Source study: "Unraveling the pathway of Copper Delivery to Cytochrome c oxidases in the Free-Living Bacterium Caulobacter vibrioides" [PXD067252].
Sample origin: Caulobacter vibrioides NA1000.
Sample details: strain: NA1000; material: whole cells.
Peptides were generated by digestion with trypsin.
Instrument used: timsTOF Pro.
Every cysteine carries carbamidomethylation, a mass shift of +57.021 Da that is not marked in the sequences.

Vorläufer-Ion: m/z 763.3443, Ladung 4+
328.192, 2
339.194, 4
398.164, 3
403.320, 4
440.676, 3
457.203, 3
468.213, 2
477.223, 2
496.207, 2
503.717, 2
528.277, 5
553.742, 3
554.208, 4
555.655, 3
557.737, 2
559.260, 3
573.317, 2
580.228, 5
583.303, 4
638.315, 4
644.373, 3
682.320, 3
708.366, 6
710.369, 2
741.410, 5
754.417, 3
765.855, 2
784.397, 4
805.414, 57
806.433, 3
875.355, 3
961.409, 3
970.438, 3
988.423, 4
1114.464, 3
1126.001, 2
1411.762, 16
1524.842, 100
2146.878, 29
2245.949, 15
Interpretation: GDQGRPAAEACGPGCGHAPGADGVPALEM[+15.9949]TK
P(correct): 60%
Measured neutral mass: 3049.348 Da
Peak annotations: y6 708.366; y7 805.414; b7 682.320; b10++ 477.223; b18++ 875.355; b23 2146.878; b24 2245.949; y7-CH4SO 741.410; b10-H2O++ 468.213; b24-H2O++ 1114.464; int(PGCGHA) 580.228